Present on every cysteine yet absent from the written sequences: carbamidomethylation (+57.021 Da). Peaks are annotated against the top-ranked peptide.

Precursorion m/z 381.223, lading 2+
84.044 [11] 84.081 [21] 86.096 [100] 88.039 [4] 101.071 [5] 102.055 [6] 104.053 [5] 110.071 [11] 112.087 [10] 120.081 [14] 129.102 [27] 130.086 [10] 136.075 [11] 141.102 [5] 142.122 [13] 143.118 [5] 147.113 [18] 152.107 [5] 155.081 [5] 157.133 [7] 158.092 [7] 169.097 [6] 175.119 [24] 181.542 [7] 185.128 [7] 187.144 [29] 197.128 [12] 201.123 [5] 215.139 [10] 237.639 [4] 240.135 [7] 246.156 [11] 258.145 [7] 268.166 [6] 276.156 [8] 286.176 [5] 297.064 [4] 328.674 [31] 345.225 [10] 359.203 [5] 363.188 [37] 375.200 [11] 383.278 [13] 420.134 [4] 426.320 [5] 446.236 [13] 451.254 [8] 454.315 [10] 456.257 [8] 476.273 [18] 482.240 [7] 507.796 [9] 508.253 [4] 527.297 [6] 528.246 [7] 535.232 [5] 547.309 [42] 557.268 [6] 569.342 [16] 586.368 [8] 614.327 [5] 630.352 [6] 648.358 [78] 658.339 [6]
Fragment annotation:
y1 +K: 147.113
y2 +E: 276.156
y3 +S: 363.188
y4 +L: 476.273
y5 +A: 547.309
y6 +T: 648.358
b2 +IT: 215.139
b3 +A: 286.176
y1-H2O: 129.102
y1-NH3: 130.086
y2-H2O: 258.145
y6-H2O: 630.352
b2-H2O: 197.128
b3-H2O: 268.166
a2: 187.144
int. AL-CO: 157.133
int. AL: 185.128
int. LS: 201.123
imm E-H2O: 84.044
imm K-NH3: 84.081
imm L/I: 86.096
imm E: 102.055
Candidate: ITALSEK
ID confidence: almost certain, 99%
Mods: none
Formula: C33H60N8O12
Calculated monoisotopic mass: 760.4331 Da
Intensity explained: 56%
Cleavages seen: 6 of 6
Measured neutral mass: 760.431 Da
Order taken from the database: none

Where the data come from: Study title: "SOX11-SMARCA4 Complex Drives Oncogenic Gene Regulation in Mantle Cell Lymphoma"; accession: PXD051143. Sampled organism(s): Homo sapiens. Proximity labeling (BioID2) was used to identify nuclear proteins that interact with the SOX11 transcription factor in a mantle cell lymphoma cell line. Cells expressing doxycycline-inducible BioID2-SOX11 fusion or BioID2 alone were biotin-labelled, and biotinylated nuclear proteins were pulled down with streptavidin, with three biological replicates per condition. Protease for the digest: trypsin. Setup: Orbitrap Fusion Lumos, HCD.